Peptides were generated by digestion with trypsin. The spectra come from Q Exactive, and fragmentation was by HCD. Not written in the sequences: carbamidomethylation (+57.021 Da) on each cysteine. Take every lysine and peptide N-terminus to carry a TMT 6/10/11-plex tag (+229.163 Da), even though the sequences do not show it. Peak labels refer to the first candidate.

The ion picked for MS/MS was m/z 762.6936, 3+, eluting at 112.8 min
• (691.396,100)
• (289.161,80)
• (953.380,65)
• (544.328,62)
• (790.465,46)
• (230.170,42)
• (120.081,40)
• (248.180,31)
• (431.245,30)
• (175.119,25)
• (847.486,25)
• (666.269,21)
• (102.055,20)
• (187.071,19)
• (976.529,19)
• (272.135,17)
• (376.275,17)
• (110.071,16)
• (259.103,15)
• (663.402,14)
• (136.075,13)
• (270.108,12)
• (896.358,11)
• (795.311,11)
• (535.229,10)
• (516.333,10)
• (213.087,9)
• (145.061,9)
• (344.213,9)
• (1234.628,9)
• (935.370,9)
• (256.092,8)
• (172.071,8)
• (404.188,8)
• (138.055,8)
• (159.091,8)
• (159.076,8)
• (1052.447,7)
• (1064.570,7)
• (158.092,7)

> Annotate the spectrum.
[(102.055, "imm. E"), (120.081, "imm. F"), (145.061, "int. SG"), (158.092, "y1-NH3"), (159.076, "int. GT"), (172.071, "int. GN"), (175.119, "y1"), (187.071, "int. GE"), (230.170, "cleaved tag"), (259.103, "int. SGN"), (272.135, "y2-NH3"), (289.161, "y2"), (344.213, "b1"), (404.188, "y3"), (431.245, "b2"), (516.333, "a3"), (535.229, "y4"), (544.328, "b3"), (663.402, "a4"), (666.269, "y5"), (691.396, "b4"), (790.465, "b5"), (795.311, "y6"), (847.486, "b6"), (896.358, "y7"), (935.370, "y8-H2O"), (953.380, "y8"), (976.529, "b7"), (1052.447, "y9"), (1234.628, "b10")]

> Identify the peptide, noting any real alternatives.
  NSLFVGESGNVGTEMMDNR (high, 99%)

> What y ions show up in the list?
y1, y2, y3, y4, y5, y6, y7, y8 and y9.